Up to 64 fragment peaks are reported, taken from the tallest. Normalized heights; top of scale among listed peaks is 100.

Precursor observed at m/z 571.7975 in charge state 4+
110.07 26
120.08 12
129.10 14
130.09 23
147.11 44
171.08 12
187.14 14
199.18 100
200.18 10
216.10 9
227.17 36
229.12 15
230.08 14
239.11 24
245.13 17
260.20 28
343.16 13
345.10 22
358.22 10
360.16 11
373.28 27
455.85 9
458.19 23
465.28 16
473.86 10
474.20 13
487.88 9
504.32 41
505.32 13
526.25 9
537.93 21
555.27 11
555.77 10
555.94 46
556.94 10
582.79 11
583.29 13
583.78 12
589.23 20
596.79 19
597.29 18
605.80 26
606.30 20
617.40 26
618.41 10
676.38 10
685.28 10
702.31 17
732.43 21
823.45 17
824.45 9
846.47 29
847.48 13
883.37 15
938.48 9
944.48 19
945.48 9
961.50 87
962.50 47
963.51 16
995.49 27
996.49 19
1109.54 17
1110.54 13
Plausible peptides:
- KNDVVETKPTPKEAEAEAEAK, probability 0.95
Calculated monoisotopic mass: 2283.1594 Da; Precursor mass error: +0.6 ppm; Intensity explained: 12%; Backbone bonds with an ion: 5 of 20; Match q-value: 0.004; Order not shown by the fragments: K1-D3, V5-E6, T7-P11, K12-A20
Assigned peaks: 129.10 y1-H2O; 130.09 y1-NH3; 147.11 y1; 229.12 b4++; 343.16 b6++; 358.22 b3; 605.80 b11++; 685.28 b6

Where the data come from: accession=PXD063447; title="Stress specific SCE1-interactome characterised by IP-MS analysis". Sampled organism(s): Arabidopsis thaliana. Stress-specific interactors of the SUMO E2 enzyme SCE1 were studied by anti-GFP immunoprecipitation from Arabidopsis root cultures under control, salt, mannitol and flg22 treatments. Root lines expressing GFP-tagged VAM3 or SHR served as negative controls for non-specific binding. Sample conditions: material: root culture anti-GFP immunoprecipitate; genotype: pMDS1-SHR (GFP negative control line). Proteins were digested with trypsin. The instrument was Q Exactive. Fragment tolerance: 0.5 m/z.